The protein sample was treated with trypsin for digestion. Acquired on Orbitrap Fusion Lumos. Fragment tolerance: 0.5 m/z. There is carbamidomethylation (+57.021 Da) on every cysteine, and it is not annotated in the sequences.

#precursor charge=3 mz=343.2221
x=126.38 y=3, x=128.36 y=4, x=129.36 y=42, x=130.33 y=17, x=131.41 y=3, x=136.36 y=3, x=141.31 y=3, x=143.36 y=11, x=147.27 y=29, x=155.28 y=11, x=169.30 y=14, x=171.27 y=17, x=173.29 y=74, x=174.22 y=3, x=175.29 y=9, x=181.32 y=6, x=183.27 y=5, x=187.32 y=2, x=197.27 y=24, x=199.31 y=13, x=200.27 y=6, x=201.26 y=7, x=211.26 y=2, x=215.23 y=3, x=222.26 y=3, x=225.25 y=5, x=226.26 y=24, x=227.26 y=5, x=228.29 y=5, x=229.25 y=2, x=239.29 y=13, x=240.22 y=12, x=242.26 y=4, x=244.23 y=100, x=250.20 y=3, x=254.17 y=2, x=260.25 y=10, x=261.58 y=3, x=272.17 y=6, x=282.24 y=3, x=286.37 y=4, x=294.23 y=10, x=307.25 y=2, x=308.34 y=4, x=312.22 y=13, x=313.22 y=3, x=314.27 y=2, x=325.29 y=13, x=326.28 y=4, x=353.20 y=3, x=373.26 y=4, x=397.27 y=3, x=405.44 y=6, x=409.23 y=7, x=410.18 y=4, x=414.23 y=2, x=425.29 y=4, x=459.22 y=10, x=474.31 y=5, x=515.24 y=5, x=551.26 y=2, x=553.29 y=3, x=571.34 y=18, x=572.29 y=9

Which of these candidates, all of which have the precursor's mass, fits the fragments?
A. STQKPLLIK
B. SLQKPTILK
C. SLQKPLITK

The answer is B, SLQKPTILK. Looking at matched b and y ions, we get 5 for A, 11 for B and 8 for C.

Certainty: high, 95%
Ion assignments:
y1+ 147.27
y2+ 260.25
y3+ 373.26
y4+ 474.31
y5+ 571.34
b2+ 201.26
y1-H2O+ 129.36
b3-NH3+ 312.22
a2+ 173.29